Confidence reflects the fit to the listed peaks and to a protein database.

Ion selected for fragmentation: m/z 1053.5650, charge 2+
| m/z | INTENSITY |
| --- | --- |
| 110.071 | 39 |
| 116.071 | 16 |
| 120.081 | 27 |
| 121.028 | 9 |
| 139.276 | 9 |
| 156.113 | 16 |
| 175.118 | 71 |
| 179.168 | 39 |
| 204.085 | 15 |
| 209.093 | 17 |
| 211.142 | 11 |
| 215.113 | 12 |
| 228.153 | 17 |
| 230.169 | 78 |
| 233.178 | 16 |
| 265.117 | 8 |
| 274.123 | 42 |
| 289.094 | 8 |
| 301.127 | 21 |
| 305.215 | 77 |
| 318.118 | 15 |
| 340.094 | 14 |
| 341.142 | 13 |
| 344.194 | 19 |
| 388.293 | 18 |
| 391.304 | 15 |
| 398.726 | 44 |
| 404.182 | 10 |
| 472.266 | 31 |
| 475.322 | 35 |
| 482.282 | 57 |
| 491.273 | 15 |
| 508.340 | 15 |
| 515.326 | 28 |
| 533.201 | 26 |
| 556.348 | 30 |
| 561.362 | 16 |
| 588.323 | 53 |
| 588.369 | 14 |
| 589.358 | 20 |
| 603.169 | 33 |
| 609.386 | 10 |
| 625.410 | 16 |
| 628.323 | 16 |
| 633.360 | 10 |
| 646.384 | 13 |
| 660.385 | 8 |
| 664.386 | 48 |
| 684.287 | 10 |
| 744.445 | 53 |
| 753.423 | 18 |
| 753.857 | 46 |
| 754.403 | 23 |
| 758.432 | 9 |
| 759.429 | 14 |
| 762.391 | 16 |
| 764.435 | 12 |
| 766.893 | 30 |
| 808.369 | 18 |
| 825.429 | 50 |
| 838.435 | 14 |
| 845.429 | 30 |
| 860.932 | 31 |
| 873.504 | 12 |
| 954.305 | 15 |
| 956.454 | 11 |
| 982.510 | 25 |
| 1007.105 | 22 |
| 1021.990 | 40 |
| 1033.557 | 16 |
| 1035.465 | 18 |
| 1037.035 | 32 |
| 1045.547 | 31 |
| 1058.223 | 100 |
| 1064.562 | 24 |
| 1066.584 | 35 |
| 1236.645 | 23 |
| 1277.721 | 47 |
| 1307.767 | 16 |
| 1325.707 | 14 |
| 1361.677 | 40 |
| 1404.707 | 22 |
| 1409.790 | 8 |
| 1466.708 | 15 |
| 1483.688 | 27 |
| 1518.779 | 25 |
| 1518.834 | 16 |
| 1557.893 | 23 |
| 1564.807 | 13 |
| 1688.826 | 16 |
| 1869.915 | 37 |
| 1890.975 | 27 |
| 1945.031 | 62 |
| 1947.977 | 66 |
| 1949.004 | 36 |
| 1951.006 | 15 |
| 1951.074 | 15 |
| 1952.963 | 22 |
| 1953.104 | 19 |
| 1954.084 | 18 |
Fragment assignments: 175.118 y1 | 215.113 y2-17 | 305.215 intact tag | 475.322 b2 | 515.326 y5 | 561.362 a3 | 589.358 b3 | 646.384 b4 | 758.432 y7 | 873.504 b6 | 1033.557 b7 | 1361.677 y12 | 1688.826 y16
Proposed peptide: [TMTpro]-LGNGVQC[Carbamidomethyl]LAMGWGLLGR
Reliability: fairly confident
Alternatives: nothing close
Elemental formula: C86[13C]7H153N25[15N]2O24S2
Calculated monoisotopic mass: 2105.1199 Da
Mass error: -2.1 ppm
Matched intensity: 14%
Backbone bonds with an ion: 10 of 16
Protein's organism: Homo sapiens
Measured neutral mass: 2105.115 Da

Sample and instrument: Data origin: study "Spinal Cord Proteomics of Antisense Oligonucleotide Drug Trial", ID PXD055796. Sample: Homo sapiens. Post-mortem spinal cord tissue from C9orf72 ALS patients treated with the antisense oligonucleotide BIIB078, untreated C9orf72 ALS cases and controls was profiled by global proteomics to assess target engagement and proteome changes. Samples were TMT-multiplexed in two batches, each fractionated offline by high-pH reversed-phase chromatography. The sample: run type: fraction series; material: spinal cord tissue; extract: high-pH reversed-phase peptide fraction; fraction: 43. The protease used was trypsin. Recorded with HCD fragmentation (instrument: Orbitrap Astral).